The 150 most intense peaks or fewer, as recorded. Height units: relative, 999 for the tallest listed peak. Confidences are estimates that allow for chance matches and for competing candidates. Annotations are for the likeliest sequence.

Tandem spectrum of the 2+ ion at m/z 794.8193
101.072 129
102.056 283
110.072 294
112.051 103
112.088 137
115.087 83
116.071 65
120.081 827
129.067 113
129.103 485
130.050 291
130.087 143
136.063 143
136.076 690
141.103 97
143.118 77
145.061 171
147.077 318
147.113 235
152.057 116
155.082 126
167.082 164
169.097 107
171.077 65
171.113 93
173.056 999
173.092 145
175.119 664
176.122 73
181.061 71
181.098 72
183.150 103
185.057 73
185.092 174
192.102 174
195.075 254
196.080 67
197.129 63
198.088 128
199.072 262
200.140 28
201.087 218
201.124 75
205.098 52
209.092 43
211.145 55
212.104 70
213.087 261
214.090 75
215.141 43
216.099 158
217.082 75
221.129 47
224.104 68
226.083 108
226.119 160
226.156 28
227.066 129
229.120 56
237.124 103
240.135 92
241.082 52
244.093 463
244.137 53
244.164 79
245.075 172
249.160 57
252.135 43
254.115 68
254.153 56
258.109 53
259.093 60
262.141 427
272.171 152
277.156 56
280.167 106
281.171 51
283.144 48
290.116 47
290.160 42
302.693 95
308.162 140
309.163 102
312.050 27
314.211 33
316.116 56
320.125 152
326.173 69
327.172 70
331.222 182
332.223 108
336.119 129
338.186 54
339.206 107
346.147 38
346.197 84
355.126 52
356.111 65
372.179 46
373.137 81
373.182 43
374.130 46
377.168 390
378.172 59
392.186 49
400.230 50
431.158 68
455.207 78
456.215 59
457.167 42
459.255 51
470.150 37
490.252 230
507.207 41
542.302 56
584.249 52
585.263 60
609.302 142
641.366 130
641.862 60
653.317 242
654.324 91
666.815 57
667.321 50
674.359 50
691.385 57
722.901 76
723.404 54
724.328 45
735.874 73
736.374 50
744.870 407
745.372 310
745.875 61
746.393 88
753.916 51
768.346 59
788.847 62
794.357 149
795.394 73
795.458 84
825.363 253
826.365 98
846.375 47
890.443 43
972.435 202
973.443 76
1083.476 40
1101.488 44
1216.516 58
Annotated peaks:
  102.056 immonium E
  120.081 immonium F
  129.103 y1-H2O
  130.087 y1-NH3
  136.076 immonium Y
  145.061 a2
  147.113 y1
  173.056 b2
  216.099 a3
  226.083 b3-H2O
  244.093 b3
  258.109 GAE internal
  262.141 y2
  316.116 AED internal
  320.125 FGD internal
  336.119 GDY internal
  355.126 b4-H2O
  373.137 b4
  377.168 y3
  378.172 y3 13C
  392.186 DYL internal
  470.150 b5-H2O
  490.252 y4
  507.207 DYLD internal
  653.317 y5
  654.324 y5 13C
  768.346 y6
  825.363 y7
  826.365 y7 13C
  972.435 y8
  973.443 y8 13C
  1083.476 y9-H2O
  1101.488 y9
  1216.516 y10
Match: DGAEDEFGDYLDDK
Confidence in the match: very strong
Molecular formula: C67H93N15O30 | Calculated mass: 1587.6213 Da | Precursor error: +1.7 ppm | Share of listed intensity explained: 39% | Bond coverage: 12 of 13 | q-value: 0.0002 | Protein: Nonsense-mediated mRNA decay protein (NCU01939, Q7SDN4) | Protein positions: 614-627 | Species: Neurospora crassa

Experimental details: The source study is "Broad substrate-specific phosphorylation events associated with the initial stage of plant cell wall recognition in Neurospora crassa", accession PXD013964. Sample origin: Neurospora crassa. Recorded for this sample: strain: FGSC 2489; genotype: wild type; medium: Vogel's salts, pre-grown on 2% sucrose; treatment: D-galacturonic acid + L-rhamnose; dose: 1 mM each; time: 2 minute; extract: IMAC phosphopeptide enrichment. The proteins were cleaved with trypsin. Instrument for these spectra: Q Exactive.